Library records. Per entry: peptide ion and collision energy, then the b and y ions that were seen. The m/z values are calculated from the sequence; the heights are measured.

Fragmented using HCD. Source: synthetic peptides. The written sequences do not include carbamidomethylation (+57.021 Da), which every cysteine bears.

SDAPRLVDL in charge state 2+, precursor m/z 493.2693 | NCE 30
1. [132.102] 350 <y1+>
2. [203.066] 889 <b2+>
3. [247.129] 529 <y2+>
4. [274.103] 180 <b3+>
5. [356.721] 110 <y6++>
6. [392.240] 20 <y7++>
7. [427.722] 20 <b8++>
8. [527.257] 60 <b5+>
9. [615.382] 60 <y5+>
10. [640.341] 160 <b6+>
11. [712.435] 999 <y6+>
12. [739.410] 440 <b7+>
13. [783.472] 599 <y7+>
14. [854.437] 549 <b8+>
15. [898.499] 90 <y8+>

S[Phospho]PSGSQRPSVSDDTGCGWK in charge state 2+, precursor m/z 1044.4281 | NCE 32
1. [147.113] 50 <y1+>
2. [333.192] 50 <y2+>
3. [390.214] 100 <y3+>
4. [550.244] 30 <y4+>
5. [607.266] 70 <y5+>
6. [708.313] 220 <y6+>
7. [780.304] 30 <b7+>
8. [823.340] 130 <y7+>
9. [840.376] 30 <y15++>
10. [868.886] 160 <y16++>
11. [912.402] 290 <y17++>
12. [938.367] 20 <y8+>
13. [960.929] 999 <y18++>
14. [1025.399] 60 <y9+>
15. [1150.489] 20 <b11+>
16. [1308.552] 80 <y12+>

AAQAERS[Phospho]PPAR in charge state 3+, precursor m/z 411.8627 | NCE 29
1. [143.081] 330 <b2+>
2. [172.108] 30 <y3++>
3. [175.119] 170 <y1+>
4. [246.156] 70 <y2+>
5. [271.140] 40 <b3+>
6. [343.209] 230 <y3+>
7. [440.262] 999 <y4+>
8. [482.224] 619 <y8++>
9. [546.253] 230 <y9++>
10. [581.772] 190 <y10++>

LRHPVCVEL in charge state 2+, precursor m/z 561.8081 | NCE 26
1. [132.102] 50 <y1+>
2. [261.145] 60 <y2+>
3. [270.192] 90 <b2+>
4. [302.190] 20 <b5++>
5. [360.213] 30 <y3+>
6. [382.205] 390 <b6++>
7. [407.251] 150 <b3+>
8. [431.739] 370 <b7++>
9. [496.261] 999 <b8++>
10. [504.304] 20 <b4+>
11. [505.266] 50 <y8++>
12. [520.244] 80 <y4+>
13. [603.373] 240 <b5+>
14. [716.365] 90 <y6+>
15. [763.403] 120 <b6+>
16. [853.424] 50 <y7+>
17. [862.472] 230 <b7+>
18. [991.514] 100 <b8+>
19. [1009.525] 20 <y8+>

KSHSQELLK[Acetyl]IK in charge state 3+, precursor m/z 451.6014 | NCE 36
1. [147.113] 380 <y1+>
2. [177.100] 30 <b3++>
3. [216.134] 30 <b2+>
4. [220.616] 260 <b4++>
5. [260.197] 539 <y2+>
6. [272.197] 30 <y4++>
7. [284.646] 80 <b5++>
8. [349.167] 150 <b6++>
9. [353.193] 130 <b3+>
10. [405.709] 60 <b7++>
11. [430.302] 999 <y3+>
12. [440.225] 60 <b4+>
13. [543.386] 909 <y4+>
14. [568.284] 80 <b5+>
15. [612.851] 20 <y10++>
16. [656.471] 300 <y5+>
17. [697.326] 180 <b6+>
18. [785.513] 140 <y6+>
19. [810.410] 80 <b7+>
20. [913.572] 10 <y7+>
21. [923.495] 60 <b8+>
22. [1000.604] 50 <y8+>

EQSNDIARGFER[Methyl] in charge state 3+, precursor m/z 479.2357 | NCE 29
1. [189.135] 50 <y1+>
2. [258.108] 20 <b2+>
3. [339.688] 60 <y5++>
4. [375.206] 200 <y6++>
5. [431.748] 230 <y7++>
6. [489.262] 210 <y8++>
7. [522.267] 40 <y4+>
8. [546.283] 250 <y9++>
9. [589.799] 999 <y10++>
10. [653.829] 30 <y11++>

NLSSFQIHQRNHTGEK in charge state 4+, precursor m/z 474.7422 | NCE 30
1. [147.113] 500 <y1+>
2. [228.134] 315 <b2+>
3. [229.114] 105 <y6+++>
4. [333.177] 79 <y3+>
5. [407.215] 79 <y10+++>
6. [421.217] 105 <y7++>
7. [434.225] 79 <y4+>
8. [449.901] 105 <y11+++>
9. [485.247] 315 <y8++>
10. [498.924] 894 <y12+++>
11. [527.934] 500 <y13+++>
12. [528.267] 500 <b9++>
13. [553.776] 999 <y9++>
14. [556.945] 920 <y14+++>
15. [610.318] 946 <y10++>
16. [674.347] 999 <y11++>
17. [747.882] 999 <y12++>
18. [791.398] 447 <y13++>
19. [834.914] 237 <y14++>

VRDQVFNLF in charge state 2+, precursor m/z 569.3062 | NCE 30
1. [166.086] 360 <y1+>
2. [279.170] 200 <y2+>
3. [299.669] 30 <b5++>
4. [371.204] 30 <b3+>
5. [373.203] 50 <b6++>
6. [393.213] 10 <y3+>
7. [430.225] 90 <b7++>
8. [486.767] 250 <b8++>
9. [499.262] 110 <b4+>
10. [598.331] 539 <b5+>
11. [745.399] 330 <b6+>
12. [859.442] 999 <b7+>
13. [972.526] 230 <b8+>

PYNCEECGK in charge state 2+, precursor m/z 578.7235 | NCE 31
1. [147.113] 100 <y1+>
2. [204.134] 130 <y2+>
3. [261.123] 270 <b2+>
4. [364.165] 220 <y3+>
5. [375.166] 130 <b3+>
6. [493.208] 80 <y4+>
7. [530.197] 60 <y8++>
8. [782.281] 310 <y6+>
9. [896.324] 999 <y7+>
10. [1059.387] 599 <y8+>